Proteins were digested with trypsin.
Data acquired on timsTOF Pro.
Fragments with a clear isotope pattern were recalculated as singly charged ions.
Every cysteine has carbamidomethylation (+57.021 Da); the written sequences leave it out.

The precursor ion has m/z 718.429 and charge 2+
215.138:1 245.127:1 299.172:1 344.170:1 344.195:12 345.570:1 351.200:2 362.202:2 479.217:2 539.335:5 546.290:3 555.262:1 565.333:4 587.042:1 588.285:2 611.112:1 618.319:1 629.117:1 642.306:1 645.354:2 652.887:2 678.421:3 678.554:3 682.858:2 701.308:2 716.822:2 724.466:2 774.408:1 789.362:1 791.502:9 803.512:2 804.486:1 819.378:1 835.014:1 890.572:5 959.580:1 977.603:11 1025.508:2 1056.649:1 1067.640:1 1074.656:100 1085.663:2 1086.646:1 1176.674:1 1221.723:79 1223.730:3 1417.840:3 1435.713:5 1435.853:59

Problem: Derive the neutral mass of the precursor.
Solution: 1434.843 Da [(m/z − 1.00728) × 2].

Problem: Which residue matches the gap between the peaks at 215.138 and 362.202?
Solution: A difference of 147.064 is observed; it matches phenylalanine (F), residue mass 147.068.

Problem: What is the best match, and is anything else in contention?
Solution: ITFPSVILK[hydroxyisobutyryl]GFK (fairly high)

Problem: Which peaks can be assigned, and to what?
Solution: [(215.138, "b2"), (245.127, "internal FP"), (344.195, "b3-H2O"), (351.200, "y3"), (362.202, "b3"), (546.290, "b5"), (565.333, "y4"), (645.354, "b6"), (652.887, "y11-H2O 2+"), (678.421, "y5"), (791.502, "y6"), (890.572, "y7"), (959.580, "y8-H2O"), (977.603, "y8"), (1056.649, "y9-H2O"), (1067.640, "b9-H2O"), (1074.656, "y9"), (1085.663, "b9"), (1221.723, "y10"), (1435.853, "p")]

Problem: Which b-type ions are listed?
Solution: b2, b3, b5, b6 and b9.